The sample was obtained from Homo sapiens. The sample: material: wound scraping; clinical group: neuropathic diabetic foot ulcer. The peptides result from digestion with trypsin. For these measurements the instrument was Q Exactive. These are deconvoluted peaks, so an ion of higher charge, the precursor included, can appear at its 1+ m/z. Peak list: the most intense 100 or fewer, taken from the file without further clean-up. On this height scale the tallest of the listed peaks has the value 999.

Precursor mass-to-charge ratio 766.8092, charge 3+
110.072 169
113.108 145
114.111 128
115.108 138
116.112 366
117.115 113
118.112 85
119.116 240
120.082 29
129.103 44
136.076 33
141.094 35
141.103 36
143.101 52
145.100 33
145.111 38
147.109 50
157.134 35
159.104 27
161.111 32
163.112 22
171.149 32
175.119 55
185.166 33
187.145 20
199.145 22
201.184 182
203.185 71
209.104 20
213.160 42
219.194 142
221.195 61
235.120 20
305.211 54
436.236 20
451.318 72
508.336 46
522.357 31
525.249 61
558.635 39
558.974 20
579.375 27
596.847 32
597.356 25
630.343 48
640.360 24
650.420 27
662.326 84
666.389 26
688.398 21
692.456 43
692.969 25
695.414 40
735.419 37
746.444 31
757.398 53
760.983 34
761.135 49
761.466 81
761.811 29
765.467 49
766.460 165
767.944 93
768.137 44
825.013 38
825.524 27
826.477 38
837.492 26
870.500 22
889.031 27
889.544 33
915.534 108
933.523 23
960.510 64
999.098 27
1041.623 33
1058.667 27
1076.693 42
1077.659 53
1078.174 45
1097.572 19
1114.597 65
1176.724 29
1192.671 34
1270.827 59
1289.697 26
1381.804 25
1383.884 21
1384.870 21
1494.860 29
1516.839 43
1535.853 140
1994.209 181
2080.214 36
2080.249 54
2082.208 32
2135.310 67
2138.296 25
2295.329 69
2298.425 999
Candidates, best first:
1. VERLK(itraq8)QVLLHQQAK(itraq8) (90%)
PTMs: an iTRAQ 8-plex tag on K5 and an iTRAQ 8-plex tag on K14; Precursor mass error: -4.3 ppm; Protein's organism: Homo sapiens; Residues whose order the peaks leave open: V1-Q6
Annotated peaks: y1 = 451.318, y2 = 522.357, y3 = 650.420, y5 = 915.534, b6 = 1058.667, b7^2+ = 579.375, b8 = 1270.827, b9 = 1383.884, b9^2+ = 692.456, b10^2+ = 760.983, b11^2+ = 825.013, b12^2+ = 889.031, b6-NH3 = 1041.623, p-NH3^3+ = 761.135, p = 2298.425, Imm-H = 110.072, whole tag = 305.211, reporter ion = 113.108, reporter ion = 114.111, reporter ion = 115.108, reporter ion = 116.112, reporter ion = 117.115, reporter ion = 118.112, reporter ion = 119.116, p-NH3^3+ iso1 = 761.466